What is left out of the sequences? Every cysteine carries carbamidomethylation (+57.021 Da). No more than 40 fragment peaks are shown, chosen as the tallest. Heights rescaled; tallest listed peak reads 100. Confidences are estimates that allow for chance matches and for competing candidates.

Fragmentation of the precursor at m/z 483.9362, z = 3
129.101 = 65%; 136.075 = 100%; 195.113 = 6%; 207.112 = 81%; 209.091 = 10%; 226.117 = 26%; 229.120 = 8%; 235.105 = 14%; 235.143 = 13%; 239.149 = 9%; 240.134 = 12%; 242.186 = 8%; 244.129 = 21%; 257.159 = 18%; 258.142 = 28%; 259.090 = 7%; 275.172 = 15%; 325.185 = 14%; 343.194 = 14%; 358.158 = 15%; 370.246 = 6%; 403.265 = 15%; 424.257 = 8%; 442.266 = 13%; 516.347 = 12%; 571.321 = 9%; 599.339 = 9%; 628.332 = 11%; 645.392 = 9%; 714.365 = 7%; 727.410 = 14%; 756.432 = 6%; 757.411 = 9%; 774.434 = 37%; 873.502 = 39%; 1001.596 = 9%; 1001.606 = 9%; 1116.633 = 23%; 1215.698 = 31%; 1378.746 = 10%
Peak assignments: 275.17: y2 | 403.27: y3 | 516.35: y4 | 645.39: y5 | 774.43: y6 | 873.50: y7 | 1001.60: y8 | 1116.63: y9 | 1215.70: y10 | 1378.75: y11 | 235.11: b2 | 129.10: y1-H2O | 257.16: y2-H2O | 258.14: y2-NH3 | 756.43: y6-H2O | 757.41: y6-NH3 | 599.34: y10-H2O^2+ | 207.11: a2 | 229.12: int VE | 242.19: int LK | 244.13: int DK | 259.09: int EE | 343.19: int VDK | 358.16: int VEE | 370.25: int LKQ | 442.27: int VDKV | 136.08: immonium Y
Hits: {"AYVDKVEELKQK": 0.99}
Modifications: none; Molecular formula: C65H108N16O21; Theoretical neutral mass: 1448.7875 Da; Precursor error: -0.5 ppm; Cleavages seen: 10 of 11; Protein match: Acyl-CoA-binding protein (DBI, Q8WN94); Observed mass: 1448.787 Da; Residues whose order the peaks leave open: Q11-K12

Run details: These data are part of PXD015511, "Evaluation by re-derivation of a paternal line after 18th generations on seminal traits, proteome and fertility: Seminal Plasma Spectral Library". Sample: Oryctolagus cuniculus. Conditions of this sample: strain: paternal line R; material: seminal plasma; extract: 1D SDS-PAGE gel slices, in-gel trypsin digest. The peptides result from digestion with trypsin. The data come from TripleTOF 5600.